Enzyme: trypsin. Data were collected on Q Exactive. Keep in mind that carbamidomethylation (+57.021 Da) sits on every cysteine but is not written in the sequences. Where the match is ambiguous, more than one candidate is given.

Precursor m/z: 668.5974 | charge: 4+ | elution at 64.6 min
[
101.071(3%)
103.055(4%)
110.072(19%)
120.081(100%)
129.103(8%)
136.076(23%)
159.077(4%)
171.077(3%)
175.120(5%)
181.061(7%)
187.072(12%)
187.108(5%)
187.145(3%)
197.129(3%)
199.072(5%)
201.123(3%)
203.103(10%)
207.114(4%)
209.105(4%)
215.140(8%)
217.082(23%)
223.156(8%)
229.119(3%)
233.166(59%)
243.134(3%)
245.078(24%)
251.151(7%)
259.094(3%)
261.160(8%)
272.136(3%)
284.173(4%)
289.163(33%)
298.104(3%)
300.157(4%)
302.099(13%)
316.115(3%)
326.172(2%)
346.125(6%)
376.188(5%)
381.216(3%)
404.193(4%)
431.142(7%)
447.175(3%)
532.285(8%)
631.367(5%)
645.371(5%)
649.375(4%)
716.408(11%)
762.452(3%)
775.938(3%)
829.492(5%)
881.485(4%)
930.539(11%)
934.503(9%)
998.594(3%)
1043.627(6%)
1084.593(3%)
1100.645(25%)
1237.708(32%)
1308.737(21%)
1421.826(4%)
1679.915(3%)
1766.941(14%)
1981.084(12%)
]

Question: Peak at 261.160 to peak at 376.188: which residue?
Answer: With a residue mass of 115.027, aspartate (D) matches the gap of 115.028.

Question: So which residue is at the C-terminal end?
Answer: That is arginine (R).

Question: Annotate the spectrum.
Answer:
y1 175.120
y2 289.163
y3 404.193
y4 532.285
y5 645.371
y6 716.408
y7 829.492
y8 930.539
y9 1043.627
y10 1100.645
y11 1237.708
y12 1308.737
y13 1421.826
y14^2 775.938
y15 1679.915
y16 1766.941
y17^2 934.503
y18 1981.084
b2 261.160
b3 376.188
y2-NH3 272.136
a2 233.166
internal EG-CO 159.077
internal EG 187.072
internal LT-CO 187.145
internal LT-H2O 197.129
internal SE-H2O 199.072
internal ID-CO 201.123
internal AH 209.105
internal LT 215.140
internal SE 217.082
internal ID 229.119
internal EL 243.134
internal DE 245.078
internal EE 259.094
internal EGE-H2O 298.104
internal GEL 300.157
internal DEG 302.099
internal EGE 316.115
internal SEE 346.125
internal DEGE 431.142
internal TSEE 447.175
H immonium 110.072
F immonium 120.081

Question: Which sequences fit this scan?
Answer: FIDEGELTSEEIAHGLTLAIKDNR
ID confidence: very strong, 99%
Could also be: none

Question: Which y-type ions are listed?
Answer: y1, y2, y3, y4, y5, y6, y7, y8, y9, y10, y11, y12, y13, y14, y15, y16, y17 and y18.